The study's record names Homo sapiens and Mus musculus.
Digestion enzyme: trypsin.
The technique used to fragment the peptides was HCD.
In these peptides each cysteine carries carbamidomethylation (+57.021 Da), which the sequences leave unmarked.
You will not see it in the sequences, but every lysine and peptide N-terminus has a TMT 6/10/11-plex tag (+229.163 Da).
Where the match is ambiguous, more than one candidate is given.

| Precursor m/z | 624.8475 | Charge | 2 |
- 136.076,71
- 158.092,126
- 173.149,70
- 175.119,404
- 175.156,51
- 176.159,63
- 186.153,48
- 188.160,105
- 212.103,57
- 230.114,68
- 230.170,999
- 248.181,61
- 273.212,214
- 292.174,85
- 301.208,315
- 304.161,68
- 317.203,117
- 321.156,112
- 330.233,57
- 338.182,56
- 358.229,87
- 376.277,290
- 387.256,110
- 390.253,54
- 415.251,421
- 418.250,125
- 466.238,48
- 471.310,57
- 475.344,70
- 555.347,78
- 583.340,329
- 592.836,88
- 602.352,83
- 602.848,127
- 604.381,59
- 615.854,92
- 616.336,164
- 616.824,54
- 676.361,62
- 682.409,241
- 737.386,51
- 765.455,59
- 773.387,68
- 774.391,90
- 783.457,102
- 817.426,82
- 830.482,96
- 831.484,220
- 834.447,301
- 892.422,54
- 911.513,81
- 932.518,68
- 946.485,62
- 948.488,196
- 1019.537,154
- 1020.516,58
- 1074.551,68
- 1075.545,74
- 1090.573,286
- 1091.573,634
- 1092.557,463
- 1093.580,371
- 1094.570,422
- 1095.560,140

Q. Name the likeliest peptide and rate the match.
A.
  ANPAVTQYR (very high)

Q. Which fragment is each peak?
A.
136.076: imm. Y
158.092: y1-NH3
175.119: y1
230.170: tag ion
273.212: a1
301.208: b1
321.156: y2-NH3
338.182: y2
387.256: a2
415.251: b2
466.238: y3
555.347: a4
583.340: b4
616.336: precursor-NH3++
682.409: b5
783.457: b6
817.426: y7-NH3
834.447: y7
911.513: b7
948.488: y8

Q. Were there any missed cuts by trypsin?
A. No, none.